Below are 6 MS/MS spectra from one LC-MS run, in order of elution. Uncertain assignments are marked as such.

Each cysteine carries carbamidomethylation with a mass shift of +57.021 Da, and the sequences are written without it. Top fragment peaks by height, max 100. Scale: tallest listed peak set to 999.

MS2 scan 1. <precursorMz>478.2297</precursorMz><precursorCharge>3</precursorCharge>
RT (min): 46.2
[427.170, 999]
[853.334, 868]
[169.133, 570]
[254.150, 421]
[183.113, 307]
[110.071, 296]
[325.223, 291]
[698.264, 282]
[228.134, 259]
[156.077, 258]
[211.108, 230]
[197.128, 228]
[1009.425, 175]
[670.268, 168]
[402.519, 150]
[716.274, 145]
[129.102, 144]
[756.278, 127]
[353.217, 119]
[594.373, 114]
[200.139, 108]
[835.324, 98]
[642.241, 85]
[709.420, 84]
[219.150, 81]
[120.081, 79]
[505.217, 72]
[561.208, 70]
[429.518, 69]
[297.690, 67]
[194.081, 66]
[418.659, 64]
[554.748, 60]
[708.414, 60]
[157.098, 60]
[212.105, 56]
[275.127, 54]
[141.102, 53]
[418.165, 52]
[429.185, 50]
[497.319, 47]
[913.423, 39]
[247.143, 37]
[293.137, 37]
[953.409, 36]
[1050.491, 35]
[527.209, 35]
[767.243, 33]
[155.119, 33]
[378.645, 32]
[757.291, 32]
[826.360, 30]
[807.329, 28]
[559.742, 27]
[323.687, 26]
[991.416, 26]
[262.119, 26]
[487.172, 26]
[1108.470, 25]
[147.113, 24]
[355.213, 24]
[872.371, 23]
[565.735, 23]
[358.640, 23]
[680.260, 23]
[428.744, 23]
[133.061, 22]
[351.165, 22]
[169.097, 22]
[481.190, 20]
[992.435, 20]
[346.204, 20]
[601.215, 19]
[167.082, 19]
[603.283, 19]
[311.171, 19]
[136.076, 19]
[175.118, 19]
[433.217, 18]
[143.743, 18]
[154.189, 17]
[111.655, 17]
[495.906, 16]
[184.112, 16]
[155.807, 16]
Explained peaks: y1 +H 156.077 | y2 +H 293.137 | y4 +D[-18.0106]H 527.209 | y5 +D 642.241 | y6 +N 756.278 | y6++ 378.645 | y7 +P 853.334 | y7++ 427.170 | y9 +GV 1009.425 | y9++ 505.217 | y10++ +V 554.748 | y11++ +P 603.283 | y11+++ 402.519 | b2 +LN 228.134 | y2-H2O 275.127 | y7-H2O 835.324 | y7-H2O++ 418.165 | y7-NH3++ 418.659 | y9-H2O 991.416 | b2-NH3 211.108 | a2 200.139 | int. VG-CO 129.102 | int. VG 157.098 | int. PV-CO 169.133 | int. PV 197.128 | int. NP 212.105 | int. PVG 254.150 | int. NPV 311.171 | int. PVGV 353.217 | int. DD[-18.0106]HH 487.172 | int. PNDD[-18.0106]H 561.208 | int. PNDD[-18.0106]HH 698.264 | immonium H 110.071
First choice: LNPVGVPNDD[-18.0106]HHH
Confidence: 65%
Other possibilities: LNPVGVPND[-18.0106]DHHH (confidence 20%); another sequence or form (confidence 15%)
The doubt is over which residue is modified.

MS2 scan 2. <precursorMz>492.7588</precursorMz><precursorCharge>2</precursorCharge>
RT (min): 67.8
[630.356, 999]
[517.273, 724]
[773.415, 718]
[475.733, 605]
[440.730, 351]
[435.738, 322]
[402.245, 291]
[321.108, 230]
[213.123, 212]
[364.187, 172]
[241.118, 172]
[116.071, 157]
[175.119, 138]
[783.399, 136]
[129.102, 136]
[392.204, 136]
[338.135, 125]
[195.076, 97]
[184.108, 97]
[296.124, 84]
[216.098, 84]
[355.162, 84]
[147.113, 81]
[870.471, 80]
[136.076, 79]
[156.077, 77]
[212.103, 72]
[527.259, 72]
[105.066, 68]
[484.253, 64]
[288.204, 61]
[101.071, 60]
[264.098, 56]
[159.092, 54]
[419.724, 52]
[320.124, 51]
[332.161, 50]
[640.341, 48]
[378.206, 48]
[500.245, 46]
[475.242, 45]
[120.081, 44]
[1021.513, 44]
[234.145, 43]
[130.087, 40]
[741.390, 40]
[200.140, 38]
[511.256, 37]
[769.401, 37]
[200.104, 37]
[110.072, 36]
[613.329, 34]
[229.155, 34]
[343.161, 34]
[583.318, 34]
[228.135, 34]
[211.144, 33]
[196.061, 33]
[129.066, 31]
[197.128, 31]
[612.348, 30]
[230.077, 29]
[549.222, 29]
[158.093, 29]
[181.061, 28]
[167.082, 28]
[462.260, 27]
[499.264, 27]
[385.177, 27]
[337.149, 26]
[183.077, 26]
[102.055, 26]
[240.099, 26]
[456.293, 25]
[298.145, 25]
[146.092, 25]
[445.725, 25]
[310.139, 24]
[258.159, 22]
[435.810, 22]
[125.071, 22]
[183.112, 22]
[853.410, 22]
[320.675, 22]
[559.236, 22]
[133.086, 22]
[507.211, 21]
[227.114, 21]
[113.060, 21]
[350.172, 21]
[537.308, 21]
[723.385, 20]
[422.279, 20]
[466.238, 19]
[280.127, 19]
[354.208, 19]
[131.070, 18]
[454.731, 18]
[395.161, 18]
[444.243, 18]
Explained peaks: y1 +R 175.119 | y2 +L 288.204 | y3 +N 402.245 | y4 +D 517.273 | y5 +I 630.356 | y6 +E[+14.0157] 773.415 | y7 +P 870.471 | y7++ 435.738 | b2 +NP 212.103 | b3 +E[+14.0157] 355.162 | y1-NH3 158.093 | y4-H2O 499.264 | y4-NH3 500.245 | y5-H2O 612.348 | y5-NH3 613.329 | y6-H2O++ 378.206 | b2-NH3 195.076 | b3-H2O 337.149 | b3-NH3 338.135 | a2 184.108 | int. NL-CO 200.140 | int. PE[+14.0157]-CO 213.123 | int. NL 228.135 | int. DN 230.077 | int. PE[+14.0157] 241.118 | int. IDN 343.161
First choice: NPE[+14.0157]IDNLR
Confidence: 90%
Modifications: methylation on E3

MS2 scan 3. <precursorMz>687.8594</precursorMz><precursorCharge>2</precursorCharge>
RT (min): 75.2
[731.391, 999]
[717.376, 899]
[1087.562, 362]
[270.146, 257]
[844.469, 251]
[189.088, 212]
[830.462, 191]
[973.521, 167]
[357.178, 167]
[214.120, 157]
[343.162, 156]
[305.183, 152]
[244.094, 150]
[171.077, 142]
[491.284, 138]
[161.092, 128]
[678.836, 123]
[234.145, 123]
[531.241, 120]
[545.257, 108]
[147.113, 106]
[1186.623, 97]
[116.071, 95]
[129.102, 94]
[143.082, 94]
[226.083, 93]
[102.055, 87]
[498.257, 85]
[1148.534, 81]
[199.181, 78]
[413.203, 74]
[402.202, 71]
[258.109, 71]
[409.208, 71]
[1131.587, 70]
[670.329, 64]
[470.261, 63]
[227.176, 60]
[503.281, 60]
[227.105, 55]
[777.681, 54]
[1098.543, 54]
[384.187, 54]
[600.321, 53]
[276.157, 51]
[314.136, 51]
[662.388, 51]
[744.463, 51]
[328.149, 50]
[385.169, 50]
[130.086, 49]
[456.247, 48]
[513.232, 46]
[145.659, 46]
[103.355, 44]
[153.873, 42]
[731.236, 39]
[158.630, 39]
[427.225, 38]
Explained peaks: y1 +K 147.113 | y2 +S 234.145 | y3 +A 305.183 | y5 +SV 491.284 | y7 +PE[+14.0157] 731.391 | y8 +I 844.469 | y9 +E 973.521 | y10 +N 1087.562 | y11 +V 1186.623 | b2 +ST 189.088 | b4 +VN 402.202 | b5 +E 531.241 | y1-H2O 129.102 | y1-NH3 130.086 | b2-H2O 171.077 | b3-H2O 270.146 | b4-H2O 384.187 | b4-NH3 385.169 | b5-H2O 513.232 | a2 161.092 | int. VN 214.120 | int. NE-H2O 226.083 | int. NE 244.094 | int. PE[+14.0157]S 328.149 | int. VNE 343.162 | int. NEI 357.178 | int. VNEI 456.247 | int. PE[+14.0157]SVA 498.257 | immonium E 102.055
First choice: STVNEIPE[+14.0157]SVASK
Confidence: 70%
Other possibilities: STVNE[+14.0157]IPESVASK (confidence 15%); another sequence or form (confidence 15%)
The doubt is over which residue is modified.

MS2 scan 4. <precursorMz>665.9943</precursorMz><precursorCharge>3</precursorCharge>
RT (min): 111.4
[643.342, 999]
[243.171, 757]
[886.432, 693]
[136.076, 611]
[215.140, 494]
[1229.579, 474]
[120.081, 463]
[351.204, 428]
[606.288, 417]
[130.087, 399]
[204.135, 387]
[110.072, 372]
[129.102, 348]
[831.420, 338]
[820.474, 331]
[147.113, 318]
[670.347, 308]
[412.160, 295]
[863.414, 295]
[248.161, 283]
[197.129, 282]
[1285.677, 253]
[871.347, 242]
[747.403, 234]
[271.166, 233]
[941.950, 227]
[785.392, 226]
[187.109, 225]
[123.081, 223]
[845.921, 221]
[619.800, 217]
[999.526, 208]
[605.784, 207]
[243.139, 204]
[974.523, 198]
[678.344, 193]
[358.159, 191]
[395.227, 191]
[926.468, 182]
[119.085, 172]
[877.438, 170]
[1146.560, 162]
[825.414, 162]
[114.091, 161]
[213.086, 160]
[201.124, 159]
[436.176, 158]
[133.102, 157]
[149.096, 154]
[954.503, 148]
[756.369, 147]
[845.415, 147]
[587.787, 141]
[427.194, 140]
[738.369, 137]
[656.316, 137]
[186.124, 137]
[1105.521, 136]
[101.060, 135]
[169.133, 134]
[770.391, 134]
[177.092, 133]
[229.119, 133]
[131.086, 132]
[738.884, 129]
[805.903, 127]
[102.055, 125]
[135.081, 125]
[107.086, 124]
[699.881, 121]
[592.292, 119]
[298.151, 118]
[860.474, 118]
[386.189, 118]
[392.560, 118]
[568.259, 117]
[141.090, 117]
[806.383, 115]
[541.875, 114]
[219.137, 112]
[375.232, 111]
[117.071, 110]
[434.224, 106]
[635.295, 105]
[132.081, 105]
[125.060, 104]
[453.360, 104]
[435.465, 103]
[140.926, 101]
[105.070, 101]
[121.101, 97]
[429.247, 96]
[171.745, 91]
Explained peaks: nothing assigned
First choice: unidentified

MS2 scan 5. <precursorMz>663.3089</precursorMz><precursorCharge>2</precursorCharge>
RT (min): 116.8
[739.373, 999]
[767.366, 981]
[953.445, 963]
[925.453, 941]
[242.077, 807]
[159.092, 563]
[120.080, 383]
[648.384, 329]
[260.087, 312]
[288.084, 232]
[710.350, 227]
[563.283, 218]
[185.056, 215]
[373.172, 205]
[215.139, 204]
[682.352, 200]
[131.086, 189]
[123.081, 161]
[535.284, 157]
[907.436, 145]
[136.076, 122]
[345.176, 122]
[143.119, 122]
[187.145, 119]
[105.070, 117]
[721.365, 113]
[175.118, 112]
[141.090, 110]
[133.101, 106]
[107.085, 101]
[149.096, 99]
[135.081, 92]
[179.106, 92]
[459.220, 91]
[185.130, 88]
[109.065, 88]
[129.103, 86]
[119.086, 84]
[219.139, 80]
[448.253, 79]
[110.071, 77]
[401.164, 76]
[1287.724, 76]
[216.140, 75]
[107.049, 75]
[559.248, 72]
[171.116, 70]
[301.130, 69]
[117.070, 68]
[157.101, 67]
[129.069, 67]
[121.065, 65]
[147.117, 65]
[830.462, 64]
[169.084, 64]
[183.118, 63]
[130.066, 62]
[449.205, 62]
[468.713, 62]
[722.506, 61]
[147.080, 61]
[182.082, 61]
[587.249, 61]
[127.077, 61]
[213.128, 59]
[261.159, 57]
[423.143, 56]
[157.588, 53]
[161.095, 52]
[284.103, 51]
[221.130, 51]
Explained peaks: y1 +R 175.118 | y4 +TAT 448.253 | y5 +S[+27.9949] 563.283 | y6 +F 710.350 | y7 +G 767.366 | y8 +W 953.445 | b3 +DSG 260.087 | b4 +L 373.172 | b5 +W 559.248 | y8-NH3++ 468.713 | b2-H2O 185.056 | b3-H2O 242.077 | a4 345.176 | immonium F 120.080 | immonium W 159.092
First choice: DSGLWGFS[+27.9949]TATR
Confidence: 50%
Other possibilities: DSGLWGFST[+27.9949]ATR (confidence 10%); DSGLWGFSTAT[+27.9949]R (confidence 10%); another sequence or form (confidence 30%)
The doubt is over which residue is modified.

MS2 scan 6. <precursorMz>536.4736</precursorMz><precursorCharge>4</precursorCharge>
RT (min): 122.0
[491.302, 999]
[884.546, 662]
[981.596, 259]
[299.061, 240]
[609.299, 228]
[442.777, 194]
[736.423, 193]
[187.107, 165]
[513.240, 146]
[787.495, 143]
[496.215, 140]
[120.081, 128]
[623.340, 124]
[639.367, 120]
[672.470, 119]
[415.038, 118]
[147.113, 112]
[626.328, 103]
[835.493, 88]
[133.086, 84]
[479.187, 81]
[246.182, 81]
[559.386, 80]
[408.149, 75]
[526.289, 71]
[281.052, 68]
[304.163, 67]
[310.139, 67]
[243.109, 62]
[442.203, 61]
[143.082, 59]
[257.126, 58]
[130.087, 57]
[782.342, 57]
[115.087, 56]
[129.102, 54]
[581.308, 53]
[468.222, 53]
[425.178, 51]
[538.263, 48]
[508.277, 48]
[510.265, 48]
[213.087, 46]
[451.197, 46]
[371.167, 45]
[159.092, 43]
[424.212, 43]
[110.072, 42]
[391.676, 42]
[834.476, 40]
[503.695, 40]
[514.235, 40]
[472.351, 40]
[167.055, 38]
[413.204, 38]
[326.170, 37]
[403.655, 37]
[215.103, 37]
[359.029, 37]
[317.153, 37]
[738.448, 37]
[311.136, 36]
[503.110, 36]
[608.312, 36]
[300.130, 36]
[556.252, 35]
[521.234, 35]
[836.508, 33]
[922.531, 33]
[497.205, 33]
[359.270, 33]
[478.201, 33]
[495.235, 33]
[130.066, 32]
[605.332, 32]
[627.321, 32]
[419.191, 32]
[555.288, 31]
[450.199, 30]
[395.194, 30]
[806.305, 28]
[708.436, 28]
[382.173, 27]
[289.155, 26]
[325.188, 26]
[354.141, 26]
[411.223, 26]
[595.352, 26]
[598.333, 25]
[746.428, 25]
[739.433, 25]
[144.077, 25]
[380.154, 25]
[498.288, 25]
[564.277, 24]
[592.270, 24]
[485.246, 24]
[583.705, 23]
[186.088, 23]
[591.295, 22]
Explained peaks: y2 +ER 304.163 | y3 +D 419.191 | y4 +H 556.252 | y4+++ 186.088 | y6 +PE 782.342 | y6++ 391.676 | y8++ +AE[+23.9581] 503.695 | y9++ +C 583.705 | b2 +DV 215.103 | b5 +TTF 564.277 | a2 187.107 | immonium H 110.072 | immonium F 120.081 | immonium W 159.092
First choice: DVTTFLNWCAEPEHDER with an aluminium ion in place of three protons (+23.958 Da) (unlocalised)
Confidence: 40%
Other possibilities: another sequence or form (confidence 60%)

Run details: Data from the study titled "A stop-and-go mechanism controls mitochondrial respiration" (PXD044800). The specimen is from Saccharomyces cerevisiae. Cleaved with trypsin. The mass spectrometer was Orbitrap Exploris 480.